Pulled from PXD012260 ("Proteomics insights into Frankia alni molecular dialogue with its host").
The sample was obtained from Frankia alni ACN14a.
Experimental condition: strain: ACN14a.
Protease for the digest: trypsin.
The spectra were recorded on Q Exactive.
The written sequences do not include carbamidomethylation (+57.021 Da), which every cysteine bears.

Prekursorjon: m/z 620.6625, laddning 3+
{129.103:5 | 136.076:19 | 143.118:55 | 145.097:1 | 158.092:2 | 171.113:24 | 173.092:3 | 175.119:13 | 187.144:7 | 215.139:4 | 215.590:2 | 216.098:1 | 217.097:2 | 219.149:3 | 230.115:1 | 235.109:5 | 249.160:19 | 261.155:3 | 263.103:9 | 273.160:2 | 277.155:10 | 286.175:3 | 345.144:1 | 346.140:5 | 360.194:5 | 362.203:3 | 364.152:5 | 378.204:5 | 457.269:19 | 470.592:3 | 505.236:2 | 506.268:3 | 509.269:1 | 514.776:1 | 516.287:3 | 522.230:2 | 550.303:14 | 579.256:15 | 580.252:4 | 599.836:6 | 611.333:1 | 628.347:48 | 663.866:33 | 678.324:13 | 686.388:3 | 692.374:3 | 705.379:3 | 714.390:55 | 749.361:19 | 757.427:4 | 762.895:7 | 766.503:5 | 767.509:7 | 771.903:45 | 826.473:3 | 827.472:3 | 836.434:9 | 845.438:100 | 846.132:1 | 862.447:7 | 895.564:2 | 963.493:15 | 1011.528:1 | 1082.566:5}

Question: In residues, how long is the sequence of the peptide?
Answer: The peptide has 19 residues.

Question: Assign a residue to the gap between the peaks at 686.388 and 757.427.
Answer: Gap 71.039: alanine (A), residue mass 71.037.

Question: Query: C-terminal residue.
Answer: R = arginine.

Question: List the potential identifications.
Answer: AVFDTAGVADRAGLAQAAR (prob. 99%)

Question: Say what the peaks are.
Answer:
| m/z | ion |
|---|---|
| 143.118 | a2 |
| 145.097 | int. TA-28 |
| 158.092 | y1-17 |
| 171.113 | b2 |
| 173.092 | int. TA |
| 175.119 | y1 |
| 230.115 | int. TAG |
| 235.109 | int. FD-28 |
| 263.103 | int. FD |
| 346.140 | int. FDT-18 |
| 364.152 | int. FDT |
| 457.269 | y9^2+ |
| 506.268 | y10-17^2+ |
| 516.287 | y5 |
| 550.303 | y11^2+ |
| 599.836 | y12^2+ |
| 628.347 | y13^2+ |
| 663.866 | y14^2+ |
| 686.388 | y7 |
| 705.379 | y15-18^2+ |
| 714.390 | y15^2+ |
| 757.427 | y8 |
| 762.895 | y16-18^2+ |
| 771.903 | y16^2+ |
| 836.434 | y17-18^2+ |
| 845.438 | y17^2+ |
| 1011.528 | y10-17 |
| 1082.566 | y11-17 |

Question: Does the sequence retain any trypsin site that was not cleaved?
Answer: 1, namely after R11.

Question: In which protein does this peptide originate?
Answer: Stress-inducible protein putative adenine nucleotide-binding domain (FRAAL4243, Q0RHY8), residues 42 to 60.

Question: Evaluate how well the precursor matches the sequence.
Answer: The error is +0.4 ppm relative to the theoretical m/z of 620.6623.